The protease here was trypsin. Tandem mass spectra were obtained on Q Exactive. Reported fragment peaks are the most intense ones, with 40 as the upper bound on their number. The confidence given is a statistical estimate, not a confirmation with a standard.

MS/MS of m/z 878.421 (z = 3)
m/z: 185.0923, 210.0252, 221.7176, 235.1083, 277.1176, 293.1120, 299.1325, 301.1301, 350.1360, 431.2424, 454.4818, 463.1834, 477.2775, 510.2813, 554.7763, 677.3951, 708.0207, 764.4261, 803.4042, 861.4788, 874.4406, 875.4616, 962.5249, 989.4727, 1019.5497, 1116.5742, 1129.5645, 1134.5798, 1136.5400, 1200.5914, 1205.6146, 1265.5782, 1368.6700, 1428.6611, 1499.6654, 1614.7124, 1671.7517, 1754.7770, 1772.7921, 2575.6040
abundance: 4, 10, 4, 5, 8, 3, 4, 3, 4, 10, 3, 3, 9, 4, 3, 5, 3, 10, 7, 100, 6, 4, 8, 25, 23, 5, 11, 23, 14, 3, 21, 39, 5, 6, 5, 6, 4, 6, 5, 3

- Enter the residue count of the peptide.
  A total of 24 residues.

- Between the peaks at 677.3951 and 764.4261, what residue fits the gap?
  The interval measures 87.0310 and matches serine (S), residue mass 87.0320.

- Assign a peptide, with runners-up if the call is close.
  YGPSREIADFEYADGTPSSISSKR 99%

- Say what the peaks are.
  internal PS (185.0923), internal YA (235.1083), internal FE (277.1176), internal EY (293.1120), internal YAD (350.1360), y8²⁺ (431.2424), internal ADFE (463.1834), y4 (477.2775), y10²⁺ (510.2813), y6 (677.3951), y7 (764.4261), b7 (803.4042), y8 (861.4788), b8 (874.4406), y9 (962.5249), b9 (989.4727), y10 (1019.5497), y11-H2O (1116.5742), y11 (1134.5798), b10 (1136.5400), y12 (1205.6146), b11 (1265.5782), y13 (1368.6700), b12 (1428.6611), b13 (1499.6654), b14 (1614.7124), b15 (1671.7517), b16-H2O (1754.7770), b16 (1772.7921)

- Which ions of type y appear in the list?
  y4, y6, y7, y8, y9, y10, y11, y12 and y13.

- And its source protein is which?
  Uncharacterized protein (LtaPh_1301300, A0A640KC34, Leishmania tarentolae), residues 81 to 104.

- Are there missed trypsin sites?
  2 (after R5 and K23).

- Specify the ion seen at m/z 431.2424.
  m/z 431.2424 is identified as y8²⁺, representing the last 8 residues (PSSISSKR), charge 2+.